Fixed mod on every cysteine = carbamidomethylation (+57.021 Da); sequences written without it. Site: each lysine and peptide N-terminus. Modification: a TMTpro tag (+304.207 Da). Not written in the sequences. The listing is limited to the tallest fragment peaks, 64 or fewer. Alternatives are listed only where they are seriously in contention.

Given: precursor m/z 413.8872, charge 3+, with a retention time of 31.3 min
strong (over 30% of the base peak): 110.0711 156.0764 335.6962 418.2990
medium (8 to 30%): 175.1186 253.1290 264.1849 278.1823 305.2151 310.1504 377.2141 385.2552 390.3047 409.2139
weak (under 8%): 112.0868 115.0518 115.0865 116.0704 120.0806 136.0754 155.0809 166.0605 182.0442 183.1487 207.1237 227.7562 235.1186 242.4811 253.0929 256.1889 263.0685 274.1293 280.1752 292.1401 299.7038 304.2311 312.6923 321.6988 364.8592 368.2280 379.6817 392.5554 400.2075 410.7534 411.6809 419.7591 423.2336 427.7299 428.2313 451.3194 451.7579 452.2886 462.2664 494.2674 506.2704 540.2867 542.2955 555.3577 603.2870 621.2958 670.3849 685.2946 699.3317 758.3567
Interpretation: LHDM(ox)LGPH
How sure: very high
Molecular formula: C48[13C]7H87N13[15N]2O15S; Error: -0.4 ppm; Explained intensity: 77%; Bond coverage: 7 of 7; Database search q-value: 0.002; Source protein: Chromodomain-helicase-DNA-binding protein 4 (CHD4, Q14839); Residues: 946-953; Protein's organism: Homo sapiens; Measured neutral mass: 1238.640 Da; Order taken from the database: none
Peak labels: {"y1 +H": 156.0764, "y2 +P": 253.1290, "y3 +G": 310.1504, "y4 +L": 423.2336, "y6 +DM(ox)": 685.2946, "y7++ +H": 411.6809, "b1 +L": 418.2990, "b2 +H": 555.3577, "b2++": 278.1823, "b3 +D": 670.3849, "b3++": 335.6962, "b4++ +M(ox)": 409.2139, "b6++ +LG": 494.2674, "y2-H2O": 235.1186, "y3-H2O": 292.1401, "y5-CH4SO": 506.2704, "y6-CH4SO": 621.2958, "y7-CH4SO": 758.3567, "y7-CH4SO++": 379.6817, "b4-H2O++": 400.2075, "a1": 390.3047, "prec-CH4SO+++": 392.5554, "int(GP)": 155.0809, "int(HD)": 253.0929, "int(DM(ox))": 263.0685, "imm H": 110.0711, "whole tag": 305.2151}

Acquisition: The analysed material came from Homo sapiens. Sample conditions: material: cells. Digested with trypsin. Precursor fragmentation: HCD.